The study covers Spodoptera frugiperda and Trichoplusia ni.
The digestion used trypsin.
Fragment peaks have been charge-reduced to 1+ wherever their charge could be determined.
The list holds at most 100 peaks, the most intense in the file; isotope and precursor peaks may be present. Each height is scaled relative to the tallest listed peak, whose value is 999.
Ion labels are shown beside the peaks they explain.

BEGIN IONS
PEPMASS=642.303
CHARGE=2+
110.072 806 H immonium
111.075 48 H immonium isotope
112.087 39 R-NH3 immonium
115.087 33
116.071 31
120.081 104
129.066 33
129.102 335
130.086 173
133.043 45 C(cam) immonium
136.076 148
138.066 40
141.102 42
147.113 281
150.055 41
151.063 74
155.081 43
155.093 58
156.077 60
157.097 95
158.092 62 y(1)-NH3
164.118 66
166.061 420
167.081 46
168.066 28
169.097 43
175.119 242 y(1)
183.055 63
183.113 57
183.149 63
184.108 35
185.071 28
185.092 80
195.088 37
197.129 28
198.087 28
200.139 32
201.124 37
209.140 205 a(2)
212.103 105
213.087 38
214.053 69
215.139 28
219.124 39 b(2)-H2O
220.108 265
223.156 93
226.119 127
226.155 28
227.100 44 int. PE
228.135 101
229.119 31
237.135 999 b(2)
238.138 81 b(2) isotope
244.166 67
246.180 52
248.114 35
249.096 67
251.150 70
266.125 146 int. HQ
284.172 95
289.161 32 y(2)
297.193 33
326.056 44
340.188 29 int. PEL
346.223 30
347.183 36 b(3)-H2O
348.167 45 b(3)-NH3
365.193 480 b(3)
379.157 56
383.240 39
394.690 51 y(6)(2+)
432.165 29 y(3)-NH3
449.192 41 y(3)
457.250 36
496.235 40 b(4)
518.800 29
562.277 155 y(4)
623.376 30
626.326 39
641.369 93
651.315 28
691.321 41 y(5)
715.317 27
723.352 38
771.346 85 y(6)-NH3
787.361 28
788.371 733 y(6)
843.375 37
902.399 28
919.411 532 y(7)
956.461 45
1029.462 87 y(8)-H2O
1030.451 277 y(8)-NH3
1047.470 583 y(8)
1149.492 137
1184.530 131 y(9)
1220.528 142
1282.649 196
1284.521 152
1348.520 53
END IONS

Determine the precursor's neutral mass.
First m/z − 1.00728, then × 2: 1282.591 Da.

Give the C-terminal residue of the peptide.
It is arginine (R).

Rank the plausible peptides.
VHQMPELC[Carbamidomethyl]NR
ID confidence: secure